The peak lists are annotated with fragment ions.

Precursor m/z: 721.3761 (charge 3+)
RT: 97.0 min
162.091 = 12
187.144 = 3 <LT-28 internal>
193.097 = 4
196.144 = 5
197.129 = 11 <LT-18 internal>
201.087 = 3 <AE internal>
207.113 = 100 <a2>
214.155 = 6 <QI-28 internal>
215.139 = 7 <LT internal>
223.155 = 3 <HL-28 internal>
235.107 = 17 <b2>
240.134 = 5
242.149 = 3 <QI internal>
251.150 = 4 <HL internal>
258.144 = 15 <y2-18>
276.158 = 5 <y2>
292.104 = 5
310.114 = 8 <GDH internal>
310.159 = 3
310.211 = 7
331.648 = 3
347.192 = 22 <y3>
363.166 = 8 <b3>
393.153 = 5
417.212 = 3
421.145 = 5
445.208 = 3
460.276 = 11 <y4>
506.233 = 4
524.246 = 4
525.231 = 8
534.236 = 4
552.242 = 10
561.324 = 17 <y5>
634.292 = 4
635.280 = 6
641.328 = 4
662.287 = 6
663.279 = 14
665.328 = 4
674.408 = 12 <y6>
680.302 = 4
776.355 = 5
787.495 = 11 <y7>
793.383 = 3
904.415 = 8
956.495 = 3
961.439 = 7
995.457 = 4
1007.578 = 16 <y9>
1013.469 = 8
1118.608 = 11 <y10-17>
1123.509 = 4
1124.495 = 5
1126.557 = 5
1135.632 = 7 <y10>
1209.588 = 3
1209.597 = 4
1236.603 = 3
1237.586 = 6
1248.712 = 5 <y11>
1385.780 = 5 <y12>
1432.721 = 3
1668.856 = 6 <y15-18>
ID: SFQIEGDHLQGYLLTLAEK, very high
Chemical formula: C98H152N24O31 | Calculated monoisotopic mass: 2161.1055 Da | Matched intensity: 61% | Bond coverage: 12 of 18 | Protein match: 2-dehydropantoate 2-reductase (BG04_4307, A0A0B6AL37)

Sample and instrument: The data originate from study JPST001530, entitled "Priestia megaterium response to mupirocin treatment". Source organism: Priestia megaterium NBRC 15308 = ATCC 14581. Sample conditions: strain: NBRC 15308 (ATCC 14581). Enzymatic digestion was performed using trypsin. Acquisition instrument: Q Exactive.